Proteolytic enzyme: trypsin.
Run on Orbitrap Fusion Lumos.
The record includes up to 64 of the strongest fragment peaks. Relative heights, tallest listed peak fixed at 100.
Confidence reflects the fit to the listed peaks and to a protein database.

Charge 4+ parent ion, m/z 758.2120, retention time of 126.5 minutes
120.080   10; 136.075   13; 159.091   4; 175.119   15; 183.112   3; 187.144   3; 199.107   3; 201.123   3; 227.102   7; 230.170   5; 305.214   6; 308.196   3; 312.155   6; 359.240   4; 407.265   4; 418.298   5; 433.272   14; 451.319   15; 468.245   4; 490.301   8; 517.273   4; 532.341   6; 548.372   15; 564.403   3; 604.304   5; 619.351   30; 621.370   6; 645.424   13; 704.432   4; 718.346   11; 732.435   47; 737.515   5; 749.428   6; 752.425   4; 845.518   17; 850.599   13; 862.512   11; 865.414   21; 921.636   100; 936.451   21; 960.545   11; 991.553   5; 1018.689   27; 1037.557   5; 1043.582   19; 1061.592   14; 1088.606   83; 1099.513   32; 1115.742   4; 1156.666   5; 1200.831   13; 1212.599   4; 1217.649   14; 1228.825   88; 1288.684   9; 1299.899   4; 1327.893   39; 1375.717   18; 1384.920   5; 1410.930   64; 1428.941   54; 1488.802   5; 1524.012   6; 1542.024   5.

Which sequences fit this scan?
[TMTpro]-K[TMTpro]LAPPLVTLLSAEPELQYVALR (very high, 99%)

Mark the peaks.
136.075 (Y immonium) | 175.119 (y1) | 183.112 (int. VT-H2O) | 199.107 (int. EP-CO) | 201.123 (int. VT) | 227.102 (int. EP) | 305.214 (cleaved tag) | 308.196 (int. PPL) | 359.240 (y3) | 407.265 (int. PPLV) | 468.245 (int. PELQ) | 621.370 (y5) | 737.515 (b1) | 749.428 (y6) | 850.599 (b2) | 862.512 (y7) | 921.636 (b3) | 991.553 (y8) | 1018.689 (b4) | 1088.606 (y9) | 1115.742 (b5) | 1200.831 (a6) | 1217.649 (y10) | 1228.825 (b6) | 1288.684 (y11) | 1299.899 (a7) | 1327.893 (b7) | 1375.717 (y12) | 1410.930 (b8-H2O) | 1428.941 (b8) | 1488.802 (y13) | 1524.012 (b9-H2O) | 1542.024 (b9)

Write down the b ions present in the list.
b1, b2, b3, b4, b5, b6, b7, b8 and b9.